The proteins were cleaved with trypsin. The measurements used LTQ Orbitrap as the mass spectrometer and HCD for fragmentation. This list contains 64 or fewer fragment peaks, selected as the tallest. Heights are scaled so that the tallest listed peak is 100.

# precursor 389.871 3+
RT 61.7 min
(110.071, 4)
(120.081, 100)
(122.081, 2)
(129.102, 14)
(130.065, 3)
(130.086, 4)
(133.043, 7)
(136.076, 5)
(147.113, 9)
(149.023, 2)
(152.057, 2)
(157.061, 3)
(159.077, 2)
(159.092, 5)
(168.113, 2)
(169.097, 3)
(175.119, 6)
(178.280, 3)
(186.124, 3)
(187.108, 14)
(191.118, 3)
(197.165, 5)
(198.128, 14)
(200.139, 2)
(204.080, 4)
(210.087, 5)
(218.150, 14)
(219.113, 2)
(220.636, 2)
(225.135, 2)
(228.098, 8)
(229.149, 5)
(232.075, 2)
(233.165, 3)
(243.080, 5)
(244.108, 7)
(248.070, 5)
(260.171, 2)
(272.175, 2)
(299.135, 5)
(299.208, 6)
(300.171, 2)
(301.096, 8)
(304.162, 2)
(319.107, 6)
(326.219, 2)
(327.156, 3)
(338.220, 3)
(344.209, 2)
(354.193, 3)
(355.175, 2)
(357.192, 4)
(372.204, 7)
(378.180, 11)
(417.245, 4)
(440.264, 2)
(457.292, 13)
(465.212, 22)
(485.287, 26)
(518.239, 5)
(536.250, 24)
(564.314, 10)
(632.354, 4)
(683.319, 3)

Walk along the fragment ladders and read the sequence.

The precursor has m/z 389.871 and charge 3+, which gives a neutral mass of 1166.591 Da.

y series (read from the C-terminus; start 19.018, water plus a proton):
y1 147.113: +128.095 = K
y2 218.150: +71.037 = A
y3 378.180: +160.030 = C(+57.02)
y4 465.212: +87.032 = S
y5 536.250: +71.038 = A
y6 683.319: +147.069 = F
The gap from the last y ion to the whole peptide (MH+) is 484.28, which corresponds to an unresolved gap

Here is the b series, read from the N-terminus and starting from a proton (1.007):
b2 186.124: +185.117 = a gap that may be G + K (this step gives no order)
b3 372.204: +186.080 = W
b4 485.287: +113.083 = L/I
b5 632.354: +147.067 = F

Combined: (185.117 Da)WLFASC(+57.02)AK. These steps give only the mass of each gap. L = Leu or Ile.

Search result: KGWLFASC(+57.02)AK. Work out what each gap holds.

185.117: KG, 185.116 by calculation
Peptide mass: 1166.591 Da (calculated).

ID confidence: near certain, 99%
Explained peaks: imm F 120.08 | y1-H2O+ 129.10 | y1-NH3+ 130.09 | imm C(cam) 133.04 | y1+ 147.11 | int AS 159.08 | imm W 159.09 | b2-H2O+ 168.11 | b2-NH3+ 169.10 | b2+ 186.12 | int FA-CO 191.12 | y2-H2O+ 200.14 | int C(+57.02)A-CO 204.08 | y2+ 218.15 | int FA 219.11 | int C(+57.02)A 232.08 | int GW 244.11 | int SC(+57.02) 248.07 | int WL-CO 272.18 | int WL 300.17 | int ASC(+57.02)-H2O 301.10 | int ASC(+57.02) 319.11 | a3+ 344.21 | b3-H2O+ 354.19 | b3-NH3+ 355.18 | int GWL 357.19 | b3+ 372.20 | y3+ 378.18 | a4+ 457.29 | y4+ 465.21 | b4+ 485.29 | y5-H2O+ 518.24 | y5+ 536.25 | b5+ 632.35 | y6+ 683.32